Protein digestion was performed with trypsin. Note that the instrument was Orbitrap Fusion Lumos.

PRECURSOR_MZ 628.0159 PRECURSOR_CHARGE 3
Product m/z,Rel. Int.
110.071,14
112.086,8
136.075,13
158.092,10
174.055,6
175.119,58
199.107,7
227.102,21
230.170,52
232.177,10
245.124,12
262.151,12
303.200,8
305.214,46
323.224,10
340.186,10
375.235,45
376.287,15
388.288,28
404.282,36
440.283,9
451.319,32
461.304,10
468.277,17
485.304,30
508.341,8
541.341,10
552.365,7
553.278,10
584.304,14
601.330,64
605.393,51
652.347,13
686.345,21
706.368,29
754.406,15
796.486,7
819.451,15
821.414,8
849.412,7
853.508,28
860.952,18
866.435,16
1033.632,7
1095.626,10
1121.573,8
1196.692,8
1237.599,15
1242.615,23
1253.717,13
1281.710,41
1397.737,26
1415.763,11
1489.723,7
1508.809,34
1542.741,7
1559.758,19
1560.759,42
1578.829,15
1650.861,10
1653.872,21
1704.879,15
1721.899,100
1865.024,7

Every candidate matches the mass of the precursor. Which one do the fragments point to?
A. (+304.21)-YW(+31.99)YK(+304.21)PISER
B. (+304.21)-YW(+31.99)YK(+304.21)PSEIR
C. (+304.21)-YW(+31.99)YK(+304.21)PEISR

C fits best. b and y ions with a match: 8 for A, 8 for B and 11 for C.

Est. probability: 0.90
Assigned peaks: 112.086 R-NH3 immonium, 136.075 Y immonium, 158.092 y1-NH3+, 175.119 y1+, 245.124 y2-NH3+, 262.151 y2+, 305.214 cleaved tag, 340.186 int PEI, 375.235 y3+, 440.283 a1+, 468.277 b1+, 584.304 y5-NH3+, 601.330 y5+, 686.345 b2+, 754.406 b6++, 821.414 a3+, 849.412 b3+, 1033.632 y6+, 1196.692 y7+, 1253.717 a4+, 1281.710 b4+, 1397.737 y8-NH3+